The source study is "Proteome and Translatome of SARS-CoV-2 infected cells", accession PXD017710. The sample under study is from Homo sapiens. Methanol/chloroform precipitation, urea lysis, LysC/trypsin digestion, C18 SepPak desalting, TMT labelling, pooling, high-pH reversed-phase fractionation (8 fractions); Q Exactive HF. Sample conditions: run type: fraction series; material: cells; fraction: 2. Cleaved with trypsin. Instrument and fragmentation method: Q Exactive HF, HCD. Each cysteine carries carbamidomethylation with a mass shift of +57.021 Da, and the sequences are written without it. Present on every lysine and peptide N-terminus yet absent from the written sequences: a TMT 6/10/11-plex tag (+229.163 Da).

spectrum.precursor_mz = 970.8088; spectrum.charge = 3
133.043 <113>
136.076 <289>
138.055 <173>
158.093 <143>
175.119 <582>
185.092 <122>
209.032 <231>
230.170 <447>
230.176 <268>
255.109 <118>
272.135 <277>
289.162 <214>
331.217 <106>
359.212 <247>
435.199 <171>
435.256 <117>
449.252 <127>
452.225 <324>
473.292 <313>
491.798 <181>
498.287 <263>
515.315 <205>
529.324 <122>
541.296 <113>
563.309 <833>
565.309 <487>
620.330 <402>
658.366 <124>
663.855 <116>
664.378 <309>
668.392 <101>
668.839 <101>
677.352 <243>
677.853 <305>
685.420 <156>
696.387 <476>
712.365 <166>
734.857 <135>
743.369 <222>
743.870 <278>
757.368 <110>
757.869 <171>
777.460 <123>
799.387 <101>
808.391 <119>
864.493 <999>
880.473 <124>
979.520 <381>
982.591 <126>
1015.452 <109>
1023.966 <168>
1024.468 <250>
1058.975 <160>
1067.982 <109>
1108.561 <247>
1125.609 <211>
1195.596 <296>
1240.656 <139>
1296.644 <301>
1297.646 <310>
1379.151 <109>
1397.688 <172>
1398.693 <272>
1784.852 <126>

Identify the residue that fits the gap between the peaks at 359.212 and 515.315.
The interval measures 156.103 and matches arginine (R), residue mass 156.101.

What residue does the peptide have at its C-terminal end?
Residue: arginine (R).

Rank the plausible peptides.
1) ERPTPSLN[Deamidated]NNCTTSEDSLVLYNR	0.90

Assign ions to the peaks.
y1 (175.119); y2 (289.162); y3 (452.225); y4 (565.309); y5 (664.378); y6 (777.460); y7 (864.493); y8 (979.520); y9 (1108.561); y10 (1195.596); y11 (1296.644); y12 (1397.688); b1 (359.212); b2 (515.315); b6 2+ (449.252); b8 (1125.609); b8 2+ (563.309); b9 2+ (620.330); b10 2+ (677.352); b11 2+ (757.368); b16 2+ (1023.966); y1-NH3 (158.093); y2-NH3 (272.135); y3-NH3 (435.199); b2-NH3 (498.287); b4-NH3 (696.387); b6-NH3 (880.473); b10-NH3 2+ (668.839); b14-H2O (1784.852); b16-NH3 2+ (1015.452); b17-NH3 2+ (1058.975); a1 (331.217); internal PS (185.092); C(cam) immonium (133.043); Y immonium (136.076); cleaved tag (230.170); b10 2+ 13C (677.853); b11 2+ 13C (757.869); b16 2+ 13C (1024.468); y11 13C (1297.646); y12 13C (1398.693)

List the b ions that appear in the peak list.
b1, b2, b6, b8, b9, b10, b11 and b16.

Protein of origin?
Bifunctional glutamate/proline--tRNA ligase (EPRS1, P07814), residues 734 to 756.